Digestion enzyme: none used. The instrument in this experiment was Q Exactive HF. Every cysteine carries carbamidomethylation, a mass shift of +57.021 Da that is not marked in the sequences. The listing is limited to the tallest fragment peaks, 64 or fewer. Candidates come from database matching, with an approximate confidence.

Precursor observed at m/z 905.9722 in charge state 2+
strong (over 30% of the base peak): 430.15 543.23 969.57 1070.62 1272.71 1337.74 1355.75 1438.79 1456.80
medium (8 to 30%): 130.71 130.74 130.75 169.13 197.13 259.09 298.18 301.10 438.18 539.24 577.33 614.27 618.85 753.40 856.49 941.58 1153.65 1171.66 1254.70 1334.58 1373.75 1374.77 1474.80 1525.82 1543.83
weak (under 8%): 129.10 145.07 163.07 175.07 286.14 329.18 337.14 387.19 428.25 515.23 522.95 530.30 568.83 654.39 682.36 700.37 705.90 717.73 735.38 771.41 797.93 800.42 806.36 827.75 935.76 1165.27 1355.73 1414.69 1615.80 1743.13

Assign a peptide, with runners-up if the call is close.
1. PVTVTRTTITTTTTSSSG	99%

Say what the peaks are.
163.07 is y2, 169.13 is a2, 175.07 is int SS, 197.13 is b2, 298.18 is b3, 337.14 is y4, 438.18 is y5, 539.24 is y6, 577.33 is b11-H2O++, 654.39 is b6, 856.49 is b8, 941.58 is a9, 969.57 is b9, 1070.62 is b10, 1153.65 is b11-H2O, 1171.66 is b11, 1254.70 is b12-H2O, 1272.71 is b12, 1355.75 is b13-H2O, 1373.75 is b13, 1414.69 is y14, 1456.80 is b14-H2O, 1474.80 is b14, 1543.83 is b15-H2O

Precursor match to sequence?
The theoretical value, m/z 905.9733, yields a relative error of -1.2 ppm.

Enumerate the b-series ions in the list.
b2, b3, b6, b8, b9, b10, b11, b12, b13 and b14.

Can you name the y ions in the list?
y2, y4, y5, y6 and y14.